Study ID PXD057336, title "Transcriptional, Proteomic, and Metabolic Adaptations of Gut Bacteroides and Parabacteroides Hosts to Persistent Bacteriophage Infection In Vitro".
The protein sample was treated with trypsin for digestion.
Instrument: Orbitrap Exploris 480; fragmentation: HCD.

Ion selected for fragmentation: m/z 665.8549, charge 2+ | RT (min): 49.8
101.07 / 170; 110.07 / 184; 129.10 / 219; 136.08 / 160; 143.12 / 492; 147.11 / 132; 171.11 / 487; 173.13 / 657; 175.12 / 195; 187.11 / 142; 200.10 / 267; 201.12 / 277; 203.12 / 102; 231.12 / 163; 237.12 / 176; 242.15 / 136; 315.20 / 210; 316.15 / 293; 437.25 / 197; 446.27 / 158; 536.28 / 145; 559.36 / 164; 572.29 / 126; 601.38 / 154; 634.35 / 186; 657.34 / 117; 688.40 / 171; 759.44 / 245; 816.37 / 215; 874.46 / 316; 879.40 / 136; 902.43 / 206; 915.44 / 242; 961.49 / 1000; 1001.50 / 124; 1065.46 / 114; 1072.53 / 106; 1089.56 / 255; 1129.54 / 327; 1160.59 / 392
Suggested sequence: AVAQSDAELAVTR
Certainty: high, 99%
Elemental formula: C55H95N17O21; Monoisotopic mass: 1329.6888 Da; Error: +4.8 ppm; Matched intensity: 60%; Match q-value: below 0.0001
Assigned peaks: y9 961.49, int(VT-CO) 173.13, a2 143.12, b2 171.11, y11 1160.59, y8 874.46, int(VT) 201.12, int(AQ) 200.10, y10 1089.56, y7 759.44, y1 175.12, y6 688.40, imm(Q) 101.07, y5 559.36, y4 446.27, y10-H2O(2+) 536.28, b3 242.15, parent-NH3(2+) 657.34, y10-NH3 1072.53